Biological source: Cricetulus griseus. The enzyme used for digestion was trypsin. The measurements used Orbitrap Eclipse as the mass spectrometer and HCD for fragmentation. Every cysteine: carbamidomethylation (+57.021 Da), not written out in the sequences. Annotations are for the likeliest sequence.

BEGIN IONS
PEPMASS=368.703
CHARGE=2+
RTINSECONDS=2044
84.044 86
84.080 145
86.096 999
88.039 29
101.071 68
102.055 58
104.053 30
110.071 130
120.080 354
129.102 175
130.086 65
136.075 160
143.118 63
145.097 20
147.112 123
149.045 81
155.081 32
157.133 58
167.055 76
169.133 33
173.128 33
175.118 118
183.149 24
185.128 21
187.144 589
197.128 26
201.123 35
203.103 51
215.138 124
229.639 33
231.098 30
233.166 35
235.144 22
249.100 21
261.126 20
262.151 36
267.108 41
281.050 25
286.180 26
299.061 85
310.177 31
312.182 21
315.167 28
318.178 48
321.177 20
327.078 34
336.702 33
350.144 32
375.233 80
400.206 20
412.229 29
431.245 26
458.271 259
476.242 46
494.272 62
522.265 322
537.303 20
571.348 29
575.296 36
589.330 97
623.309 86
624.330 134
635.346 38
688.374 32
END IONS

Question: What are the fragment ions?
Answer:
84.080	imm(K-NH3)
86.096	imm(L/I)
120.080	imm(F)
129.102	y1-H2O
130.086	y1-NH3
147.112	y1
233.166	a2
318.178	b3
476.242	b5
623.309	y7

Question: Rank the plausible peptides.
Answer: LFGTGGGK
ID confidence: 0.95

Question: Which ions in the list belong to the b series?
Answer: b3 and b5.

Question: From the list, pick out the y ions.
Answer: y1 and y7.